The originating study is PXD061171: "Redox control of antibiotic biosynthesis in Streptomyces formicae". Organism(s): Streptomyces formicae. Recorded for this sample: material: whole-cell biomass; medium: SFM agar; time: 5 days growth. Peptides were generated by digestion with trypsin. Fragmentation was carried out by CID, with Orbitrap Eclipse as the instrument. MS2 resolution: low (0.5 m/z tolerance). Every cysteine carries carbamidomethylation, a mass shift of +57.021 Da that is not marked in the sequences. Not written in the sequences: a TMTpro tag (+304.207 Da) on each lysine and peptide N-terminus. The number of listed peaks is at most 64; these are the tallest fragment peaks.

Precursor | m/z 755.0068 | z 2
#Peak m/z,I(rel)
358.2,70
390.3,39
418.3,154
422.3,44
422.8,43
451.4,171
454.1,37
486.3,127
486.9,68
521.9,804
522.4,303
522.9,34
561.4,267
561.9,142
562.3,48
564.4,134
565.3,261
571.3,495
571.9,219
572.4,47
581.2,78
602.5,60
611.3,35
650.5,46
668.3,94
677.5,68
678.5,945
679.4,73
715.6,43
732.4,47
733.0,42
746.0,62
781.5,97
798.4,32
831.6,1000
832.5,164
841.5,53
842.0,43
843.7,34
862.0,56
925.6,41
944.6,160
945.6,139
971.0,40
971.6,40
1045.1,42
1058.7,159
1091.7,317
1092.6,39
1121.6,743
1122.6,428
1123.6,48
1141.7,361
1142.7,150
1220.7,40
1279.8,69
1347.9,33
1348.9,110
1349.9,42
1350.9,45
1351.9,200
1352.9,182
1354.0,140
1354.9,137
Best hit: LFLPGLLK
Confidence: fairly confident
Alternative assignments: none
Modified residues: only the fixed ones
Theoretical neutral mass: 1507.9987 Da
Error: +0.2 ppm
Matched intensity: 35%
Bond coverage: 6 of 7
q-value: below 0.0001
Order not shown by the fragments: P4-G5
Peak identities: y_1 at 451.4; y_2 at 564.4; y_3 at 677.5; y_5 at 831.6; y_6 at 944.6; y_7 at 1091.7; b_1 at 418.3; b_2 at 565.3; b_3 at 678.5; b_7 at 1058.7; a_1 at 390.3; a_3 at 650.5; parent-H2O²⁺ at 746.0; b_3 M+1 at 679.4; y_7 M+1 at 1092.6